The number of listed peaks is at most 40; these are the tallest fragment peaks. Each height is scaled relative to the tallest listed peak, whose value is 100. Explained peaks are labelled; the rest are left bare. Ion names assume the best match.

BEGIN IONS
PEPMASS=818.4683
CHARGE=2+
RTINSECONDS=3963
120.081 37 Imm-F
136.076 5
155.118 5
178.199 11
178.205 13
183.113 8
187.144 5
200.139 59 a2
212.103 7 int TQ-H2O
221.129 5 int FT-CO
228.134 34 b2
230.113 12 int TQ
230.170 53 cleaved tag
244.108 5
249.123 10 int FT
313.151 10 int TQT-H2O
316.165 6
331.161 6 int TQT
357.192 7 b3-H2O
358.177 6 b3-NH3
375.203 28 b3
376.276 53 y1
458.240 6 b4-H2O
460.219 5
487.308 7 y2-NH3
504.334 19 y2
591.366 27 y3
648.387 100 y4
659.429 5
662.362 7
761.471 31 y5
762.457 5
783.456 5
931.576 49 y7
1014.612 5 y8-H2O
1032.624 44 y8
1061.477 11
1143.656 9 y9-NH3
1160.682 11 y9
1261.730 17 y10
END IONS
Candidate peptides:
- NLFTQTLGLGSQK(tmt) | very high, 99%
Modifications: a TMT 6/10/11-plex tag on K13; Monoisotopic mass: 1634.9195 Da; Error: +1.6 ppm; Share of listed intensity explained: 87%; Backbone bonds with an ion: 10 of 12; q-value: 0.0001; Organism: Mus musculus; Measured neutral mass: 1634.922 Da; Residues whose order the peaks leave open: N1-L2, L7-G8

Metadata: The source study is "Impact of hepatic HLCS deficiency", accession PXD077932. Source species: Mus musculus. Experimental condition: run type: fraction series; material: liver; genotype: Hlcs floxed; time: 24 h fasted; tmt mix: eGFP-injected control and iCre-injected Hlcs liver knockout; fraction: 10. The protein sample was treated with trypsin for digestion. Recorded with HCD fragmentation (instrument: Orbitrap Fusion Lumos).